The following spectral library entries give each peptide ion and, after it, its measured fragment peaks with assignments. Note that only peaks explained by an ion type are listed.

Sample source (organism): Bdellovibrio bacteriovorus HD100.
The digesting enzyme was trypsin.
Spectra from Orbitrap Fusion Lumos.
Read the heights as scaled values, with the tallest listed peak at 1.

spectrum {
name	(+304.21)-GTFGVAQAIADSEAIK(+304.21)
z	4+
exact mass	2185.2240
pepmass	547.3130
Peak m/z,intensity,label
120.080,0.12,immonium F
305.213,0.13,tag ion
362.238,0.19,b1
451.319,1.00,y1
463.285,0.10,b2
483.772,0.10,y6^2+
564.405,0.28,y2
667.374,0.51,b4
766.439,0.23,b5
837.471,0.10,b6
}
Conf.: very high, 99%